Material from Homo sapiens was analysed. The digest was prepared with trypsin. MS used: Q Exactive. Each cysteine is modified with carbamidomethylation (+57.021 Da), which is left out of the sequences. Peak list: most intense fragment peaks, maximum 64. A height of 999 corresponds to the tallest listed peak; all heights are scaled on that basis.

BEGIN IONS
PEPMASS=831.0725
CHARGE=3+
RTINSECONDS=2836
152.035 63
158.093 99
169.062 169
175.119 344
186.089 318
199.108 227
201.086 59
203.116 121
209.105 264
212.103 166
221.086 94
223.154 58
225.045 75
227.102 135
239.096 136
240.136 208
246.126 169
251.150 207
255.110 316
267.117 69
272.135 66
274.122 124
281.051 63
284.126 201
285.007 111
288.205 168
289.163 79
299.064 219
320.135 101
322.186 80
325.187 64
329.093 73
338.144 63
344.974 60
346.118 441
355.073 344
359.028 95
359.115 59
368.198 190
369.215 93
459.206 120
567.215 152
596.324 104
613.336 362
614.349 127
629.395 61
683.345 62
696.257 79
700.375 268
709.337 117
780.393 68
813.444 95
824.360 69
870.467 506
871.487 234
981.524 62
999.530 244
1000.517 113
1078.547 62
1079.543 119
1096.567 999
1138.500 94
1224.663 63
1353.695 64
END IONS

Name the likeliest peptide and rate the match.
GQCIIHAENDEKPEGLSPNLNR [0.99]

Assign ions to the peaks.
a2	158.093
b2-NH3	169.062
y1	175.119
b2	186.089
internal PE-CO	199.108
internal AE	201.086
internal HA	209.105
internal PN	212.103
internal IH-CO	223.154
internal PE	227.102
internal CI-CO	246.126
internal IH	251.150
y2-NH3	272.135
internal CI	274.122
internal PEG	284.126
y2	289.163
internal HAE-H2O	320.135
internal IHA	322.186
internal PNL	325.187
b3-NH3	329.093
internal HAE	338.144
b3	346.118
b4	459.206
y5-NH3	596.324
y5	613.336
y6-NH3	683.345
y6	700.375
b6	709.337
b7	780.393
y7	813.444
y8	870.467
y9-H2O	981.524
y9	999.530
y10-H2O	1078.547
y10-NH3	1079.543
y10	1096.567
b10	1138.500
y11	1224.663
y12	1353.695

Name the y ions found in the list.
y1, y2, y5, y6, y7, y8, y9, y10, y11 and y12.

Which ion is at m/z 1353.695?
For m/z 1353.695, the assignment is y12: the last 12 residues (EKPEGLSPNLNR), charge 1+.

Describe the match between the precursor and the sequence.
Referenced to the computed m/z of 831.0713, the error is +1.4 ppm.